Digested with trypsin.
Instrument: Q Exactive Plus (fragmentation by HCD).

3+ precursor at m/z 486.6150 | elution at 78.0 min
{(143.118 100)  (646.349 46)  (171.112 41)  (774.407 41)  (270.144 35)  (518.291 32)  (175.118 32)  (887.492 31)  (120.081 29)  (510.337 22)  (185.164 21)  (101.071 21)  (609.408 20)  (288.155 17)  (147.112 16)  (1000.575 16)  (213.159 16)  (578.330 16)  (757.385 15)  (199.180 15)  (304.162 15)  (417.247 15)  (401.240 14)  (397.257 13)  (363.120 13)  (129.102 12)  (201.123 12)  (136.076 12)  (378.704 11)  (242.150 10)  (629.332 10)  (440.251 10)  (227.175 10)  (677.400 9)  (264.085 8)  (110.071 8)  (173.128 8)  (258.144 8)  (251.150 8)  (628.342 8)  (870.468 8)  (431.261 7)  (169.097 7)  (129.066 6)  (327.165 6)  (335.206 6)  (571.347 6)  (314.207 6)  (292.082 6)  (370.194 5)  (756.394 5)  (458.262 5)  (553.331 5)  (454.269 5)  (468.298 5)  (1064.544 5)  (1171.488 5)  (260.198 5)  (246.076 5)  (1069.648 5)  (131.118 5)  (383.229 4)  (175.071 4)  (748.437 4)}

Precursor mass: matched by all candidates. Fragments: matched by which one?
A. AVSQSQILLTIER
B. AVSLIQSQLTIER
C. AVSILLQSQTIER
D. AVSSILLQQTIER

Answer D: AVSSILLQQTIER. Series b and y, matched ions: 6 for A, 6 for B, 7 for C and 12 for D.

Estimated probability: 0.99
Peak identities: 175.118 -> y1; 304.162 -> y2; 417.247 -> y3; 518.291 -> y4; 646.349 -> y5; 774.407 -> y6; 887.492 -> y7; 1000.575 -> y8; 171.112 -> b2; 258.144 -> b3; 458.262 -> b5; 571.347 -> b6; 628.342 -> y5-H2O; 756.394 -> y6-H2O; 757.385 -> y6-NH3; 378.704 -> y6-H2O^2; 870.468 -> y7-NH3; 327.165 -> b4-H2O; 440.251 -> b5-H2O; 553.331 -> b6-H2O; 143.118 -> a2; 173.128 -> internal SI-CO; 175.071 -> internal SS; 199.180 -> internal IL-CO; 201.123 -> internal SI; 227.175 -> internal IL; 242.150 -> internal LQ; 270.144 -> internal SSI-H2O; 288.155 -> internal SSI; 314.207 -> internal SIL; 401.240 -> internal SSIL; 101.071 -> imm(Q)